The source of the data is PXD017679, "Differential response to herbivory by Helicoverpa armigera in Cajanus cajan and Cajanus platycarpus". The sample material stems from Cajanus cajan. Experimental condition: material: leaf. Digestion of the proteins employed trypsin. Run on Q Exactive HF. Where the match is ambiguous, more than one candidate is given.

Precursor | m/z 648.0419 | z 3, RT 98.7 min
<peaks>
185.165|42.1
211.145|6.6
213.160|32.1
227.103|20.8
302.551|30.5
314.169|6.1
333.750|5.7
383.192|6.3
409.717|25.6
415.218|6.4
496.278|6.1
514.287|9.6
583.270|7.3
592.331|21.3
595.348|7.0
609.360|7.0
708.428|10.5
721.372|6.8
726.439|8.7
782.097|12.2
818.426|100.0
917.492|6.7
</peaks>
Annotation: {"y6": 592.331, "y7 +E": 721.372, "y8 +P": 818.426, "y8^2+": 409.717, "y9 +V": 917.492, "b2 +VI": 213.160, "b7": 726.439, "b6-18": 595.348, "b7-18": 708.428, "a2": 185.165, "int PE": 227.103, "int VVD": 314.169, "int VDSI": 415.218}
First choice: VIVVDSIVSIVPETTATAK - 90%
Modified residues: none | Elemental formula: C87H152N20O29 | Precursor mass error: +0.2 ppm | Intensity explained: 76% | Backbone bonds with an ion: 6 of 18 | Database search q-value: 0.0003 | Source protein: caffeate O-methyltransferase (KK1_011293, A0A151TY80) | Protein positions: 296-314 | Measured neutral mass: 1941.104 Da | Residues whose order the peaks leave open: V1-I2, V3-I7, V8-I10, T14-K19